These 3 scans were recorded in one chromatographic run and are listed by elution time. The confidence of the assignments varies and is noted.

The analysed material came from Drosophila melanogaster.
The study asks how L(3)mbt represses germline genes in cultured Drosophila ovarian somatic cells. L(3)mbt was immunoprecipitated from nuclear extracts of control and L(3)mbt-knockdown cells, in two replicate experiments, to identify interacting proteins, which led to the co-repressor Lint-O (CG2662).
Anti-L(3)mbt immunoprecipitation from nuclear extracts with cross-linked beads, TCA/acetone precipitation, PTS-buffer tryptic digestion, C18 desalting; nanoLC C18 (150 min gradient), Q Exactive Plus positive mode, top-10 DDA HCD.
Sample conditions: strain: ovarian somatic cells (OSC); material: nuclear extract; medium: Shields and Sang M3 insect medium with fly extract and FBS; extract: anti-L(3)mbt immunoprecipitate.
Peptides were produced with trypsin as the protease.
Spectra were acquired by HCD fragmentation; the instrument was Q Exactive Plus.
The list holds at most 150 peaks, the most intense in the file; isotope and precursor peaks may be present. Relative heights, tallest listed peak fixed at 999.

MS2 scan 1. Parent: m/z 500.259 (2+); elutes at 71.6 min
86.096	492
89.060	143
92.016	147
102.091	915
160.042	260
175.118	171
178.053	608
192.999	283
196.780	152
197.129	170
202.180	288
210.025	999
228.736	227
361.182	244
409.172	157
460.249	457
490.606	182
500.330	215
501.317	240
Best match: (-17.03)-QLDSIVGER
Certainty: likely
Peak annotations:
86.096: imm L/I
175.118: y1
197.129: a2
361.182: y3
409.172: b4-H2O
460.249: y4

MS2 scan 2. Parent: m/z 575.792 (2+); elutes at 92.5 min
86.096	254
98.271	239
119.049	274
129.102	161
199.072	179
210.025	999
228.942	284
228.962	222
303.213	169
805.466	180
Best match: DTEEM(+15.99)LIRK
Certainty: very likely
Species: Drosophila melanogaster
Peak annotations:
86.096: imm L/I
129.102: y1-H2O
199.072: b2-H2O
303.213: y2
805.466: y6

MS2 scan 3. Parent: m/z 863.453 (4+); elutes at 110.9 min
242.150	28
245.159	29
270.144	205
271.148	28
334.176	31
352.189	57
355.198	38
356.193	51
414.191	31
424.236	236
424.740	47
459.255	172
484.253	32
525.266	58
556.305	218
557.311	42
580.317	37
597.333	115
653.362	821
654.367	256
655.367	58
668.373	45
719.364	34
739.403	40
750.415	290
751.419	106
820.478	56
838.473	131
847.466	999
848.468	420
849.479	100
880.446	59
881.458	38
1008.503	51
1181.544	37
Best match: GLGQQIAAVKPEPEWLQGDEATVSVPPPPPQSK
Certainty: very likely
Species: Drosophila melanogaster
Peak annotations:
242.150: int. QI
270.144: y5-NH3^2+
355.198: int. KPE
356.193: b4
424.236: y8^2+
424.740: y8^2+ 13C
459.255: y4
484.253: b5
556.305: y5
557.311: y5 13C
580.317: b6-NH3
597.333: b6
653.362: y6
654.367: y6 13C
655.367: y6 13C2
668.373: b7
739.403: b8
750.415: y7
751.419: y7 13C
820.478: b9-H2O
838.473: b9
847.466: y8
848.468: y8 13C
849.479: y8 13C2
1008.503: y19-NH3^2+